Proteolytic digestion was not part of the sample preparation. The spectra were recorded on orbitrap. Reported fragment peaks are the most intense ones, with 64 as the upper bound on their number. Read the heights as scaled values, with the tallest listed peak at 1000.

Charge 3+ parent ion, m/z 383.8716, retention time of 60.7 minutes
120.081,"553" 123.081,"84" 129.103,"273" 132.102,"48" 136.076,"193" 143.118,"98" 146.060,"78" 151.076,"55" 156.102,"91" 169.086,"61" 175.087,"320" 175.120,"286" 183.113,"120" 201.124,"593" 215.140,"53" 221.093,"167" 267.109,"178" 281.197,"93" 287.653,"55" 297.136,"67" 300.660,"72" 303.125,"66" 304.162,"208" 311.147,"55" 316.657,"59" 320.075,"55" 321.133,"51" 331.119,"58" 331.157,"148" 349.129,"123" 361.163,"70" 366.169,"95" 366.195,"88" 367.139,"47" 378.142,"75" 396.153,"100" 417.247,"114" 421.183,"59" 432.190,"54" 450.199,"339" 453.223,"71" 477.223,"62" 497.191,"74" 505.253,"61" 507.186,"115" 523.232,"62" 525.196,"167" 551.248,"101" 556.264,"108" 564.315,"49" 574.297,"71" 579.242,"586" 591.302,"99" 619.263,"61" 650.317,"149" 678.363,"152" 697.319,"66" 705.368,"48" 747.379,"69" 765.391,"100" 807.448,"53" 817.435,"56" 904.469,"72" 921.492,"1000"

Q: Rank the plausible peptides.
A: DLSRNFIER - 0.99

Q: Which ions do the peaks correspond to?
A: 175.12 y1 +R, 304.16 y2 +E, 417.25 y3 +I, 564.32 y4 +F, 678.36 y5 +N, 921.49 y7 +SR, 817.44 y6-17, 904.47 y7-17, 201.12 a2, 505.25 internal SRNF, 120.08 immonium F